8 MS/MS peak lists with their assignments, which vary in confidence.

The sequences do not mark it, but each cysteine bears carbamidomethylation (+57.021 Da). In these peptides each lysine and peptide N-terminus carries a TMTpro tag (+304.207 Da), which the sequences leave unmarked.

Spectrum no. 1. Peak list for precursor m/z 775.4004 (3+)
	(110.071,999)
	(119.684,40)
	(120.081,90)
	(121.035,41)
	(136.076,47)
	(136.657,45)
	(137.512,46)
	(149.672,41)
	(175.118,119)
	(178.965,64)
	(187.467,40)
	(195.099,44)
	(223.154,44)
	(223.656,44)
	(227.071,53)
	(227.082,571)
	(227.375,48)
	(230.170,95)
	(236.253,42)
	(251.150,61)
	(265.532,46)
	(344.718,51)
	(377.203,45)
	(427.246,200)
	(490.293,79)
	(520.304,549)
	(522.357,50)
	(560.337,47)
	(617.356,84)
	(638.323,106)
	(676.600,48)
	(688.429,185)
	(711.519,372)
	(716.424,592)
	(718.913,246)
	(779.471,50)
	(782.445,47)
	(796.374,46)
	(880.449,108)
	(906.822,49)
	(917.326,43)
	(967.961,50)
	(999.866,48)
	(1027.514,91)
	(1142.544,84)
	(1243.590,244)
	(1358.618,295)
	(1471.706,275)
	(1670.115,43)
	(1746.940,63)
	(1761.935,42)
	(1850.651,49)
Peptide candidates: unknown
Precursor neutral mass: 2323.179 Da

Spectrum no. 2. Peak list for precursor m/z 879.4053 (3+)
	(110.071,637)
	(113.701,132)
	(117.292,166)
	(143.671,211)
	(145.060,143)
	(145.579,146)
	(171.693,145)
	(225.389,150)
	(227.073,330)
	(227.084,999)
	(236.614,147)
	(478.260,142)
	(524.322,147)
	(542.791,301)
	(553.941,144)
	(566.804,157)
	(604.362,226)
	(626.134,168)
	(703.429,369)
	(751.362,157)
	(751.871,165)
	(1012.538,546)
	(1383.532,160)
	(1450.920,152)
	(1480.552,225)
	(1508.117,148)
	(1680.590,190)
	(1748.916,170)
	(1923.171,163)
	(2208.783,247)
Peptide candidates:
#1 IGEVHDGAATMDWMEQEQER (85%)
Error: -1.0 ppm | Precursor neutral mass: 2635.194 Da
Labelled peaks:
	(110.071,637) = immonium H
	(113.701,132) = n/a
	(117.292,166) = n/a
	(143.671,211) = n/a
	(145.060,143) = n/a
	(145.579,146) = n/a
	(171.693,145) = n/a
	(225.389,150) = n/a
	(227.073,330) = n/a
	(227.084,999) = n/a
	(236.614,147) = n/a
	(478.260,142) = b6²⁺
	(524.322,147) = n/a
	(542.791,301) = n/a
	(553.941,144) = n/a
	(566.804,157) = n/a
	(604.362,226) = b3
	(626.134,168) = n/a
	(703.429,369) = b4
	(751.362,157) = b12²⁺
	(751.871,165) = n/a
	(1012.538,546) = b7
	(1383.532,160) = n/a
	(1450.920,152) = n/a
	(1480.552,225) = n/a
	(1508.117,148) = n/a
	(1680.590,190) = n/a
	(1748.916,170) = n/a
	(1923.171,163) = n/a
	(2208.783,247) = n/a

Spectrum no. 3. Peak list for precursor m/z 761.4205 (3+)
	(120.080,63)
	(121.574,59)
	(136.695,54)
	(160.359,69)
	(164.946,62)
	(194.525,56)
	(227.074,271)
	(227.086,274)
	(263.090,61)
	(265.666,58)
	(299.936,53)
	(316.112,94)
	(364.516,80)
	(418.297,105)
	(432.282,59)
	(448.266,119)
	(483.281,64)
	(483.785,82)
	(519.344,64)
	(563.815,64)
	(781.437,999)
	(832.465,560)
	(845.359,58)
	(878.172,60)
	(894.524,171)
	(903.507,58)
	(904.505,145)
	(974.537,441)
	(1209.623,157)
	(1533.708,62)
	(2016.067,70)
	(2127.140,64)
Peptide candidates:
#1 LTFDIAEDVAAPFIATGAR (60%)
#2 LTFDLAEDVAAPFIATGAR (30%)
I/L variants: identical fragment masses.
Precursor neutral mass: 2281.240 Da
Labelled peaks under the best match:
	(120.080,63) = immonium F
	(121.574,59) = n/a
	(136.695,54) = n/a
	(160.359,69) = n/a
	(164.946,62) = n/a
	(194.525,56) = n/a
	(227.074,271) = n/a
	(227.086,274) = n/a
	(263.090,61) = n/a
	(265.666,58) = n/a
	(299.936,53) = n/a
	(316.112,94) = int AED
	(364.516,80) = n/a
	(418.297,105) = b1
	(432.282,59) = n/a
	(448.266,119) = n/a
	(483.281,64) = n/a
	(483.785,82) = n/a
	(519.344,64) = b2
	(563.815,64) = n/a
	(781.437,999) = b4
	(832.465,560) = y8
	(845.359,58) = n/a
	(878.172,60) = n/a
	(894.524,171) = b5
	(903.507,58) = y9
	(904.505,145) = n/a
	(974.537,441) = y10
	(1209.623,157) = b8
	(1533.708,62) = n/a
	(2016.067,70) = n/a
	(2127.140,64) = n/a

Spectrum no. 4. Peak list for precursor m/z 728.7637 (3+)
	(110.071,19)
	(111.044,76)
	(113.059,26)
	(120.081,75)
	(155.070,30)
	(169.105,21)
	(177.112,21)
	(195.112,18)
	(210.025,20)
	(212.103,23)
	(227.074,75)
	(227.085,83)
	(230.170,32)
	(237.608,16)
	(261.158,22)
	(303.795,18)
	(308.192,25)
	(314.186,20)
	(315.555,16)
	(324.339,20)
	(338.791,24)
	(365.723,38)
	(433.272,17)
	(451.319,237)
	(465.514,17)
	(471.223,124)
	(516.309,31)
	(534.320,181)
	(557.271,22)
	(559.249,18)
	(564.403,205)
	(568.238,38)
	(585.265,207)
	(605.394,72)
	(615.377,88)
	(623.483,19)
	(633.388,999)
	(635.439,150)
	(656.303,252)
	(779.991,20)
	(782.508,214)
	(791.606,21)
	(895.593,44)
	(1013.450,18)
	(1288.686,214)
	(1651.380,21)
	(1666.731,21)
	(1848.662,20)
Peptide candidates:
#1 GATVPPFENALFALK with an M+1 precursor (99%)
Precursor neutral mass: 2183.269 Da (M+1 peak)
Labelled peaks:
	(110.071,19) = n/a
	(111.044,76) = n/a
	(113.059,26) = n/a
	(120.081,75) = immonium F
	(155.070,30) = n/a
	(169.105,21) = n/a
	(177.112,21) = n/a
	(195.112,18) = int PP
	(210.025,20) = n/a
	(212.103,23) = n/a
	(227.074,75) = n/a
	(227.085,83) = n/a
	(230.170,32) = n/a
	(237.608,16) = n/a
	(261.158,22) = int LF
	(303.795,18) = n/a
	(308.192,25) = n/a
	(314.186,20) = n/a
	(315.555,16) = n/a
	(324.339,20) = n/a
	(338.791,24) = n/a
	(365.723,38) = n/a
	(433.272,17) = b2
	(451.319,237) = y1
	(465.514,17) = n/a
	(471.223,124) = int PPFE
	(516.309,31) = b3-H2O
	(534.320,181) = b3
	(557.271,22) = n/a
	(559.249,18) = int PFENA
	(564.403,205) = y2
	(568.238,38) = n/a
	(585.265,207) = int PPFEN
	(605.394,72) = a4
	(615.377,88) = b4-H2O
	(623.483,19) = n/a
	(633.388,999) = b4
	(635.439,150) = y3
	(656.303,252) = int PPFENA
	(779.991,20) = n/a
	(782.508,214) = y4
	(791.606,21) = n/a
	(895.593,44) = y5
	(1013.450,18) = n/a
	(1288.686,214) = b10
	(1651.380,21) = n/a
	(1666.731,21) = n/a
	(1848.662,20) = n/a

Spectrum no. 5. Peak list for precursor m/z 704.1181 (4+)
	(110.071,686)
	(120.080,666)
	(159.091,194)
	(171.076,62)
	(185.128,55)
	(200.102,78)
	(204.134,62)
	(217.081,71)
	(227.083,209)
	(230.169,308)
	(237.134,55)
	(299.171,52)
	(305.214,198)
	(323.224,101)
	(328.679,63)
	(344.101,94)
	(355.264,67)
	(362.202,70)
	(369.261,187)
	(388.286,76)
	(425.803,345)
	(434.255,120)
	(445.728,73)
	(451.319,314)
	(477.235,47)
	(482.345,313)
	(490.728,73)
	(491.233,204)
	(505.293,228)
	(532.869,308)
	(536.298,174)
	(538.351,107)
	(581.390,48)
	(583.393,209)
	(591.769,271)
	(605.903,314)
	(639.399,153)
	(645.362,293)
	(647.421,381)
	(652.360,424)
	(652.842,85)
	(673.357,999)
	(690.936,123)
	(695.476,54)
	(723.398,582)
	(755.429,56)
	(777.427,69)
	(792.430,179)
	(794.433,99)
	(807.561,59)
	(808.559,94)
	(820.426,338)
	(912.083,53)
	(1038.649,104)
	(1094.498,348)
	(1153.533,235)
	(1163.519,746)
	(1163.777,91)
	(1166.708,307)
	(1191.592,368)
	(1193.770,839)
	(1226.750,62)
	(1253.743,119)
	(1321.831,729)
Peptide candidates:
#1 EAFAAQALAVHQQM[Oxidation]GWDTSK (70%)
#2 EAFAAQALAVHQQMGW[Oxidation]DTSK (15%)
The fragments leave the site open.
Precursor neutral mass: 2812.443 Da
Labelled peaks under the best match:
	(110.071,686) = immonium H
	(120.080,666) = immonium F
	(159.091,194) = immonium W
	(171.076,62) = n/a
	(185.128,55) = n/a
	(200.102,78) = n/a
	(204.134,62) = n/a
	(217.081,71) = n/a
	(227.083,209) = n/a
	(230.169,308) = n/a
	(237.134,55) = n/a
	(299.171,52) = n/a
	(305.214,198) = tag ion
	(323.224,101) = n/a
	(328.679,63) = n/a
	(344.101,94) = n/a
	(355.264,67) = n/a
	(362.202,70) = n/a
	(369.261,187) = n/a
	(388.286,76) = n/a
	(425.803,345) = n/a
	(434.255,120) = b1
	(445.728,73) = n/a
	(451.319,314) = y1
	(477.235,47) = n/a
	(482.345,313) = n/a
	(490.728,73) = n/a
	(491.233,204) = n/a
	(505.293,228) = b2
	(532.869,308) = n/a
	(536.298,174) = n/a
	(538.351,107) = y2
	(581.390,48) = n/a
	(583.393,209) = n/a
	(591.769,271) = n/a
	(605.903,314) = n/a
	(639.399,153) = y3
	(645.362,293) = n/a
	(647.421,381) = n/a
	(652.360,424) = b3
	(652.842,85) = n/a
	(673.357,999) = n/a
	(690.936,123) = n/a
	(695.476,54) = n/a
	(723.398,582) = b4
	(755.429,56) = n/a
	(777.427,69) = n/a
	(792.430,179) = n/a
	(794.433,99) = b5
	(807.561,59) = n/a
	(808.559,94) = n/a
	(820.426,338) = n/a
	(912.083,53) = n/a
	(1038.649,104) = n/a
	(1094.498,348) = n/a
	(1153.533,235) = n/a
	(1163.519,746) = n/a
	(1163.777,91) = n/a
	(1166.708,307) = n/a
	(1191.592,368) = n/a
	(1193.770,839) = n/a
	(1226.750,62) = n/a
	(1253.743,119) = n/a
	(1321.831,729) = n/a

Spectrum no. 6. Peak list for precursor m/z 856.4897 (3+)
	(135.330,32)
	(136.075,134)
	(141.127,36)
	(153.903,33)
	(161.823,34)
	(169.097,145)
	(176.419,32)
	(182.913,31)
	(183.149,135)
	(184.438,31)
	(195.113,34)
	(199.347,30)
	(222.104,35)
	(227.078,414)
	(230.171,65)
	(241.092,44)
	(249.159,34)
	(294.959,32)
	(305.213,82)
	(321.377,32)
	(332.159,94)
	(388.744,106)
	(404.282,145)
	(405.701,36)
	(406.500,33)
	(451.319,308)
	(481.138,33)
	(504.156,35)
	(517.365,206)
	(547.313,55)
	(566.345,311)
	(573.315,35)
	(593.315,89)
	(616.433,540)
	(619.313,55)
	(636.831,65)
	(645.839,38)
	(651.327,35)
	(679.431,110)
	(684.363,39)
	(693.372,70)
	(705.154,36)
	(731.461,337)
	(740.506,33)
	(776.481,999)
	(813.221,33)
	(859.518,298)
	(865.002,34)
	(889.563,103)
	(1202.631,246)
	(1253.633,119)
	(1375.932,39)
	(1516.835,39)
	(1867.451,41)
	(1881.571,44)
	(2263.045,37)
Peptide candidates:
#1 VLVDQSGN[Deamidated]GNLLYLPLDK (75%)
#2 VLVDQSGNGN[Deamidated]LLYLPLDK (10%)
Precursor neutral mass: 2566.447 Da
Labelled peaks under the best match:
	(135.330,32) = n/a
	(136.075,134) = immonium Y
	(141.127,36) = n/a
	(153.903,33) = n/a
	(161.823,34) = n/a
	(169.097,145) = n/a
	(176.419,32) = n/a
	(182.913,31) = n/a
	(183.149,135) = n/a
	(184.438,31) = n/a
	(195.113,34) = n/a
	(199.347,30) = n/a
	(222.104,35) = n/a
	(227.078,414) = n/a
	(230.171,65) = n/a
	(241.092,44) = n/a
	(249.159,34) = n/a
	(294.959,32) = n/a
	(305.213,82) = tag ion
	(321.377,32) = n/a
	(332.159,94) = n/a
	(388.744,106) = y4²⁺
	(404.282,145) = b1
	(405.701,36) = n/a
	(406.500,33) = n/a
	(451.319,308) = y1
	(481.138,33) = n/a
	(504.156,35) = n/a
	(517.365,206) = b2
	(547.313,55) = n/a
	(566.345,311) = y2
	(573.315,35) = n/a
	(593.315,89) = n/a
	(616.433,540) = b3
	(619.313,55) = n/a
	(636.831,65) = n/a
	(645.839,38) = n/a
	(651.327,35) = n/a
	(679.431,110) = y3
	(684.363,39) = n/a
	(693.372,70) = n/a
	(705.154,36) = n/a
	(731.461,337) = b4
	(740.506,33) = n/a
	(776.481,999) = y4
	(813.221,33) = n/a
	(859.518,298) = b5
	(865.002,34) = n/a
	(889.563,103) = y5
	(1202.631,246) = n/a
	(1253.633,119) = n/a
	(1375.932,39) = n/a
	(1516.835,39) = n/a
	(1867.451,41) = n/a
	(1881.571,44) = n/a
	(2263.045,37) = n/a

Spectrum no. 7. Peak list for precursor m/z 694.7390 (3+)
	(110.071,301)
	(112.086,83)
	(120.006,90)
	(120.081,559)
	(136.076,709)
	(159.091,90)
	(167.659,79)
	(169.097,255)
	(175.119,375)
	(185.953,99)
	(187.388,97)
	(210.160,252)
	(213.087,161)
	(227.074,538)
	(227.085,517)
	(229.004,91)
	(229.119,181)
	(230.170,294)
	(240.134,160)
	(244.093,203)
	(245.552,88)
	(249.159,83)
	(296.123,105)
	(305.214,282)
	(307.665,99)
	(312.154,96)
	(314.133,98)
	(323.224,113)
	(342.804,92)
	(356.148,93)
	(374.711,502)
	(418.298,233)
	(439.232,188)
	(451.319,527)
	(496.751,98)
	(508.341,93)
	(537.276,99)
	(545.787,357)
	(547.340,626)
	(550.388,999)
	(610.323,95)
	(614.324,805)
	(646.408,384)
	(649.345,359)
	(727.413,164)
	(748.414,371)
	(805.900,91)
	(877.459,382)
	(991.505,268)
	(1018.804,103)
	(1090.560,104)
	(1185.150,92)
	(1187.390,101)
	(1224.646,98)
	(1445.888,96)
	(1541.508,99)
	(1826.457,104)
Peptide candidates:
#1 ESQVENVIDTIVK (99%)
Error: +4.1 ppm | Precursor neutral mass: 2081.195 Da | Cleavage: one end was not made by the enzyme
Labelled peaks:
	(110.071,301) = n/a
	(112.086,83) = n/a
	(120.006,90) = n/a
	(120.081,559) = n/a
	(136.076,709) = n/a
	(159.091,90) = n/a
	(167.659,79) = n/a
	(169.097,255) = n/a
	(175.119,375) = n/a
	(185.953,99) = n/a
	(187.388,97) = n/a
	(210.160,252) = n/a
	(213.087,161) = n/a
	(227.074,538) = n/a
	(227.085,517) = n/a
	(229.004,91) = n/a
	(229.119,181) = n/a
	(230.170,294) = n/a
	(240.134,160) = n/a
	(244.093,203) = n/a
	(245.552,88) = n/a
	(249.159,83) = n/a
	(296.123,105) = n/a
	(305.214,282) = tag ion
	(307.665,99) = n/a
	(312.154,96) = n/a
	(314.133,98) = n/a
	(323.224,113) = n/a
	(342.804,92) = n/a
	(356.148,93) = n/a
	(374.711,502) = n/a
	(418.298,233) = n/a
	(439.232,188) = n/a
	(451.319,527) = y1
	(496.751,98) = n/a
	(508.341,93) = n/a
	(537.276,99) = n/a
	(545.787,357) = n/a
	(547.340,626) = n/a
	(550.388,999) = y2
	(610.323,95) = n/a
	(614.324,805) = n/a
	(646.408,384) = n/a
	(649.345,359) = b3
	(727.413,164) = n/a
	(748.414,371) = b4
	(805.900,91) = n/a
	(877.459,382) = b5
	(991.505,268) = b6
	(1018.804,103) = n/a
	(1090.560,104) = b7
	(1185.150,92) = n/a
	(1187.390,101) = n/a
	(1224.646,98) = n/a
	(1445.888,96) = n/a
	(1541.508,99) = n/a
	(1826.457,104) = n/a

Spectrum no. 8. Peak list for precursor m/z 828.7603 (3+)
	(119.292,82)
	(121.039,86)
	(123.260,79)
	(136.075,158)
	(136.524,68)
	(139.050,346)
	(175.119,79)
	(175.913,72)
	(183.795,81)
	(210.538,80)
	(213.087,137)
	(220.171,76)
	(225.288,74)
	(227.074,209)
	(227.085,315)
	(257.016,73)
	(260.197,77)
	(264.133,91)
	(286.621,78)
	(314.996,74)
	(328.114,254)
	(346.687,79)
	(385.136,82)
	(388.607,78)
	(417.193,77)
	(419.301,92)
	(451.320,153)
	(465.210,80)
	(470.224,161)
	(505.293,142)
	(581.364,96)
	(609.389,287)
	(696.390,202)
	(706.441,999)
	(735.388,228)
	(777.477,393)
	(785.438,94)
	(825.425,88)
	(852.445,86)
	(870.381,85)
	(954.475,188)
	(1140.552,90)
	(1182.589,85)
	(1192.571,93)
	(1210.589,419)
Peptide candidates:
#1 IYDEEQGAPDDGIAPGTK (99%)
Error: -3.5 ppm | Precursor neutral mass: 2483.259 Da | Cleavage: one end was not made by the enzyme
Labelled peaks:
	(119.292,82) = n/a
	(121.039,86) = n/a
	(123.260,79) = n/a
	(136.075,158) = immonium Y
	(136.524,68) = n/a
	(139.050,346) = n/a
	(175.119,79) = n/a
	(175.913,72) = n/a
	(183.795,81) = n/a
	(210.538,80) = n/a
	(213.087,137) = int PD
	(220.171,76) = n/a
	(225.288,74) = n/a
	(227.074,209) = n/a
	(227.085,315) = n/a
	(257.016,73) = n/a
	(260.197,77) = n/a
	(264.133,91) = n/a
	(286.621,78) = n/a
	(314.996,74) = n/a
	(328.114,254) = int PDD
	(346.687,79) = n/a
	(385.136,82) = int PDDG
	(388.607,78) = n/a
	(417.193,77) = n/a
	(419.301,92) = n/a
	(451.320,153) = y1
	(465.210,80) = n/a
	(470.224,161) = n/a
	(505.293,142) = n/a
	(581.364,96) = b2
	(609.389,287) = y3
	(696.390,202) = b3
	(706.441,999) = y4
	(735.388,228) = n/a
	(777.477,393) = y5
	(785.438,94) = n/a
	(825.425,88) = b4
	(852.445,86) = n/a
	(870.381,85) = n/a
	(954.475,188) = b5
	(1140.552,90) = n/a
	(1182.589,85) = a8
	(1192.571,93) = b8-H2O
	(1210.589,419) = b8

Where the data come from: The peptides come from proteins digested with trypsin. The data come from Orbitrap Exploris 480. These are deconvoluted peaks, so an ion of higher charge, the precursor included, can appear at its 1+ m/z.